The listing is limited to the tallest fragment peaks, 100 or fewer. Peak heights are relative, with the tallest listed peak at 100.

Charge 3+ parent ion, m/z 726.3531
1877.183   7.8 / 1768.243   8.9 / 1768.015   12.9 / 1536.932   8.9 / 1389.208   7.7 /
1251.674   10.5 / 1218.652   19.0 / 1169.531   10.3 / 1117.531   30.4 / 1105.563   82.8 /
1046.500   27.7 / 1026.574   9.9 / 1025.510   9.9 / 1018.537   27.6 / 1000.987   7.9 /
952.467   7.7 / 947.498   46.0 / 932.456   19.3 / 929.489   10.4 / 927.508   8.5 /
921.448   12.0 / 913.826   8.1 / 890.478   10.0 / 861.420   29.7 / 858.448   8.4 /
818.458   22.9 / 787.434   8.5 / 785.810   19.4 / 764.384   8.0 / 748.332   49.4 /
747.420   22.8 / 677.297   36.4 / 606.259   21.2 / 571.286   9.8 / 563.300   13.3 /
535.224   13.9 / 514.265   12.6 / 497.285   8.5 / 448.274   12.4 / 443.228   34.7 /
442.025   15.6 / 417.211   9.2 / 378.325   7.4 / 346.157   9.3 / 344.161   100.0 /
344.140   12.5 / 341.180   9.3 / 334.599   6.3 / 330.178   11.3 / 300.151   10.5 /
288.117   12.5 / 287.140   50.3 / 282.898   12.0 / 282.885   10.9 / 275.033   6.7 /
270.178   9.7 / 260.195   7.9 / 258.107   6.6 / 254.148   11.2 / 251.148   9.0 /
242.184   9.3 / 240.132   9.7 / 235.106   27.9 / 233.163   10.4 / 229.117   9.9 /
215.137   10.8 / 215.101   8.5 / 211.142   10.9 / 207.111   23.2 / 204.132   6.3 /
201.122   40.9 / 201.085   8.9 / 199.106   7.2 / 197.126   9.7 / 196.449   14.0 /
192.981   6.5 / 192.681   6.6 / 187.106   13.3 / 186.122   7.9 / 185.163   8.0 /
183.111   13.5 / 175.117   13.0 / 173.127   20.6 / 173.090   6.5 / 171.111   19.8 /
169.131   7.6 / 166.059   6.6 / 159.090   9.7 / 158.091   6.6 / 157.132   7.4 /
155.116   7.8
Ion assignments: y1-NH3+ = 158.091; y1+ = 175.117; LGV internal = 270.178; b2+ = 287.140; b3+ = 344.161; b4+ = 443.228; b5+ = 514.265; y4+ = 535.224; b6+ = 571.286; y5+ = 606.259; y6+ = 677.297; y7+ = 748.332; y8+ = 861.420; y9+ = 932.456; y10+ = 1046.500; y11+ = 1117.531
Call: [+42.0106]-MLGVAGMTGSIANALAAAAC[+57.0215]ER [secure]
Mods: acetylation on the N-terminus and carbamidomethylation on C20; Formula: C89H153N27O30S3; Calculated mass: 2176.0439 Da; Precursor error: -2.9 ppm; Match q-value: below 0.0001; Taxon: Sparus aurata; Observed mass: 2176.037 Da
Another precursor seems to contribute: FSISAEAALDSTLK/2 at m/z 726.89, with b2+ = 235.106; y2+ = 260.195; y4+ = 448.274; y5+ = 563.300; y7+ = 747.420; y8+ = 818.458; y9+ = 947.498; y10+ = 1018.537; y11+ = 1105.563; y12+ = 1218.652

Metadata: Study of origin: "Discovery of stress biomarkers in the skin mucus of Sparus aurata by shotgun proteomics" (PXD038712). Source organism: Sparus aurata. Experimental condition: material: skin mucus; treatment: repeated net-handling. The peptides result from digestion with trypsin. Run on Q Exactive.